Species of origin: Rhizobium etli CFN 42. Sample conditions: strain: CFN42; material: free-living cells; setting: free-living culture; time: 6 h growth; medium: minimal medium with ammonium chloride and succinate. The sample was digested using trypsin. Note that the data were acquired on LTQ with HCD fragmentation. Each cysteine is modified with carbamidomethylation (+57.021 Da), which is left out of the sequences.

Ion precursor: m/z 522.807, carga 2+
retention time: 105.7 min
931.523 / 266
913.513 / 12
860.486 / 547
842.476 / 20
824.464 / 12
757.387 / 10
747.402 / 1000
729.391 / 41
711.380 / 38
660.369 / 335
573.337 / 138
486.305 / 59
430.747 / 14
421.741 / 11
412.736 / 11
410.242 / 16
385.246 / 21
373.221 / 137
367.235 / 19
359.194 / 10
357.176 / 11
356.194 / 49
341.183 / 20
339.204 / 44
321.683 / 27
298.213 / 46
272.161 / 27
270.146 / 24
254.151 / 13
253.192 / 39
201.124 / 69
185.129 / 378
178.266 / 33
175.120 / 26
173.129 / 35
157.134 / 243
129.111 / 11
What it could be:
#1 IAISSSLPTR - 0.99
Monoisotopic mass: 1043.5975 Da
Share of listed intensity explained: 93%
Cleavages seen: 8 of 9
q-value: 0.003
Protein: Fructose-bisphosphate aldolase (fbaB, Q2K4I0)
Organism: Rhizobium etli
Observed mass: 1043.599 Da
Peak labels:
ion	m/z
y1	175.12
y3	373.22
y4	486.31
y5	573.34
y6	660.37
y7	747.40
y8	860.49
y8^2+	430.75
y9	931.52
b2	185.13
b3	298.21
b4	385.25
y3-NH3	356.19
y6-H2O^2+	321.68
y7-H2O	729.39
y8-H2O	842.48
y8-H2O^2+	421.74
y9-H2O	913.51
b4-H2O	367.24
a2	157.13
IS-CO internal	173.13
IS internal	201.12
AIS-H2O internal	254.15
AIS internal	272.16
AISS internal	359.19